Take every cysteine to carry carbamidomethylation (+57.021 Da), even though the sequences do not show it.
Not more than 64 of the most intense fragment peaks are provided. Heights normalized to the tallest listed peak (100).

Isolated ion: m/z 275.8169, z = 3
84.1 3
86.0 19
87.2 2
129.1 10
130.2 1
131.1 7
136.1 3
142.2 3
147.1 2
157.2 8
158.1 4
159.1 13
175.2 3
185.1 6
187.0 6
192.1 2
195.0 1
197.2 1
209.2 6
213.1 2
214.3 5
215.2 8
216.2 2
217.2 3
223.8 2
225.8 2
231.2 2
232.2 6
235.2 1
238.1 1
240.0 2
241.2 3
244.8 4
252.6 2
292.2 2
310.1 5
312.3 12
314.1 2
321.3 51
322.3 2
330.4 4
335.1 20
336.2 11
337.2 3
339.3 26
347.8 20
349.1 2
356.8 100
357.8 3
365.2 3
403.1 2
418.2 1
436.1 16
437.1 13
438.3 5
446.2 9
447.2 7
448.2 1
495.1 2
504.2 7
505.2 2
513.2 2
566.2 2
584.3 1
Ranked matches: {"IAHGHYK": "very high, 99%"}
Molecular formula: C38H56N12O9 | Protein match: C4b-binding protein alpha chain (C4BPA, P04003) | Position in protein: 432-438 | Precursor neutral mass: 824.429 Da | Residues the ladder does not order: G4-H5
Ion assignments: 147.1 is y1 | 310.1 is y2 | 504.2 is y4 | 321.3 is y5++ | 356.8 is y6++ | 185.1 is b2 | 129.1 is y1-H2O | 157.2 is a2 | 86.0 is Imm-L/I | 136.1 is Imm-Y | 505.2 is y4 M+1

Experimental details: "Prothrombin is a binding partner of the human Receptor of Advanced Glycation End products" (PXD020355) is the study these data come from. Source organism: Homo sapiens. Experimental condition: material: plasma; extract: pull-down eluate, SDS-PAGE gel band, trypsin and chymotrypsin in-gel digest; fraction: gel spot 64. The digesting enzyme was trypsin. Run on LTQ Orbitrap, fragmented with CID. The fragment scans are low resolution (about ±0.5 m/z).